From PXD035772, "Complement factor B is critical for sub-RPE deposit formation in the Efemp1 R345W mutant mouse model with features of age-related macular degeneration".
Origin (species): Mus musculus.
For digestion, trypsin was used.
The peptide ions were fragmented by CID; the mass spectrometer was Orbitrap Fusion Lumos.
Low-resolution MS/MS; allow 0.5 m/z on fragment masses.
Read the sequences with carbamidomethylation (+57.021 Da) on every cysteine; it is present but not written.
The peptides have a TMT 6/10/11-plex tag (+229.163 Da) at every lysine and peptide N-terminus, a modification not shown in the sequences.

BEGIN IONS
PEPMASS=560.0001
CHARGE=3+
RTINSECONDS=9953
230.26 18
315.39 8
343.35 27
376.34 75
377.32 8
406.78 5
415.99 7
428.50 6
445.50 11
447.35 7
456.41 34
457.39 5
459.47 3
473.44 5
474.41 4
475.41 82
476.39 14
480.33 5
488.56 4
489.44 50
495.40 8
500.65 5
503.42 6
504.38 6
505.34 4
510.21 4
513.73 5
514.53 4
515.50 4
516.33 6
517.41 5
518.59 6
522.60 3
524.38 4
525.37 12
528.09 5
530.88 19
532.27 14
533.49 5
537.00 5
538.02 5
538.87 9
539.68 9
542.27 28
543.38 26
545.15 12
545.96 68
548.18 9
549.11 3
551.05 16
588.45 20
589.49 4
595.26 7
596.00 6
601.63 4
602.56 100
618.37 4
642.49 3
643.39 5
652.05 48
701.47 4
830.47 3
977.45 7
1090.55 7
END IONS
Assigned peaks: b9++ (602.56) | y2+ (475.41) | y1+ (376.34) | b8++ (545.96) | b7++ (489.44) | b10++ (652.05) | b2-H2O+ (456.41) | y3+ (588.45) | y2+ isotope (476.39) | y1+ isotope (377.32) | b7+ (977.45) | b8+ (1090.55) | y3+ isotope (589.49) | y4+ (701.47) | b6+ (830.47)
Sequence: EDLTAAM[Oxidation]LIVK (95%)
PTMs: oxidation on M7 | Molecular formula: C69[13C]8H134N14[15N]2O22S | Monoisotopic mass: 1676.9788 Da | Precursor error: -0.2 ppm | Share of listed intensity explained: 57% | Bond coverage: 5 of 10 | Source protein: Alpha-2-macroglobulin-P (A2m, Q6GQT1) | Location: 1226-1236 | Organism: Mus musculus